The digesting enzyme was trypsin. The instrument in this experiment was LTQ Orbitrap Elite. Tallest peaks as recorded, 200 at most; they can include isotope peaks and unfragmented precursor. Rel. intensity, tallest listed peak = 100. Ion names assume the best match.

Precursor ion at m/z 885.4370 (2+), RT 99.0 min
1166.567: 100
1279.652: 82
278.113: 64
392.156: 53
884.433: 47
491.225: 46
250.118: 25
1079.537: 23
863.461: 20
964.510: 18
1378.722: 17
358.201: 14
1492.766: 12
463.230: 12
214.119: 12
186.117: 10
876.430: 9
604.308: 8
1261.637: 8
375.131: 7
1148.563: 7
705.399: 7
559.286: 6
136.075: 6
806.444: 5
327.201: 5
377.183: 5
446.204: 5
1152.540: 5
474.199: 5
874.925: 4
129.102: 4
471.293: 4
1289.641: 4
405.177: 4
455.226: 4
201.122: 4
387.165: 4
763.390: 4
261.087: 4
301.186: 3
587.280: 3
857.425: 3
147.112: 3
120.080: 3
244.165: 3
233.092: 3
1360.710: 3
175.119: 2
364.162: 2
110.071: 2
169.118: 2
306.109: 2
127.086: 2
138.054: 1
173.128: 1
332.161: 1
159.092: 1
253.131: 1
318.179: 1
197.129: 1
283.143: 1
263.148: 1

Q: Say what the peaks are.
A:
147.112 → y1 +K
244.165 → y2 +P
301.186 → y3 +G
471.293 → y5 +IG
705.399 → y7 +SF
806.444 → y8 +T
863.461 → y9 +G
964.510 → y10 +T
1079.537 → y11 +D
1166.567 → y12 +S
1279.652 → y13 +I
1378.722 → y14 +V
1492.766 → y15 +N
278.113 → b2 +NY
392.156 → b3 +N
491.225 → b4 +V
604.308 → b5 +I
129.102 → y1-H2O
1148.563 → y12-H2O
1261.637 → y13-H2O
1360.710 → y14-H2O
261.087 → b2-NH3
375.131 → b3-NH3
474.199 → b4-NH3
587.280 → b5-NH3
250.118 → a2
364.162 → a3
463.230 → a4
876.430 → p-H2O^2+
173.128 → int(IS-CO)
201.122 → int(IS)
214.119 → int(NV)
318.179 → int(FIG)
327.201 → int(NVI)
377.183 → int(YNV)
120.080 → immonium F
136.075 → immonium Y

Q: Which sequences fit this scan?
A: NYNVISDTGTSFIGGPK
Conf.: firm, 99%

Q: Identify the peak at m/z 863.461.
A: The signal at m/z 863.461 corresponds to y9, namely the last 9 residues (GTSFIGGPK), charge 1+.